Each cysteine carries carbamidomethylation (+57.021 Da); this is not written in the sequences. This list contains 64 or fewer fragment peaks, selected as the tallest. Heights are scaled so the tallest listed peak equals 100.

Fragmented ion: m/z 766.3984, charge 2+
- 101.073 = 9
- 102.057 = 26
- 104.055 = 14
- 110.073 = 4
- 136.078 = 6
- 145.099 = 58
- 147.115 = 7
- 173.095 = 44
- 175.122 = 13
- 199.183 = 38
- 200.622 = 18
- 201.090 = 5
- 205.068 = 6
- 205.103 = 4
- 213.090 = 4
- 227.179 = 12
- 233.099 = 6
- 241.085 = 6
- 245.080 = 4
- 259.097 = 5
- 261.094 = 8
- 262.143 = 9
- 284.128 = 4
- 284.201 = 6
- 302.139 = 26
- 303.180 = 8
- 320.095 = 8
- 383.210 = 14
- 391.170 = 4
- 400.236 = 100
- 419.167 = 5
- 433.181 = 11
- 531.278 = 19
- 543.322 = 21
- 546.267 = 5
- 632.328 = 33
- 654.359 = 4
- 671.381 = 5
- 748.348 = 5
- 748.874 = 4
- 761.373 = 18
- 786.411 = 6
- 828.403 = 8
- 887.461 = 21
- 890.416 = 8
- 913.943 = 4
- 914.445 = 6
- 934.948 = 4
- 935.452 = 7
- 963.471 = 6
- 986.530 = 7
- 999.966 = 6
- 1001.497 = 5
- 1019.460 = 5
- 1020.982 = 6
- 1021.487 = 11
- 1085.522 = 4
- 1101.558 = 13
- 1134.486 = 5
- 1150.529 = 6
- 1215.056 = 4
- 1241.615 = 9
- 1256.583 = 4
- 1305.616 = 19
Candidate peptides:
* IIGM[+15.9949]DVTDQPALDK, confident, 99%
PTMs: oxidation on M4 | Formula: C65H110N16O24S | Explained intensity: 29% | Bond coverage: 10 of 13 | Organism: Brochothrix thermosphacta | Residues the ladder does not order: P10-L12
Ions assigned:
- immonium Q, 101.073
- immonium M, 104.055
- y1, 147.115
- a2, 199.183
- b2, 227.179
- y2, 262.143
- b3, 284.201
- int. GM[+15.9949]D, 320.095
- int. GM[+15.9949]DV, 419.167
- int. IGM[+15.9949]D, 433.181
- y5, 543.322
- b5, 546.267
- y6-NH3, 654.359
- y6, 671.381
- y7, 786.411
- y8, 887.461
- y9, 986.530
- y10, 1101.558
- y12-CH4SO, 1241.615
- y12, 1305.616

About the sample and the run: Sample conditions: material: bacterial cells; medium: meat simulation medium; time: exponential growth phase. Digestion protease: trypsin. Instrument: Q Exactive HF-X; fragmentation: HCD.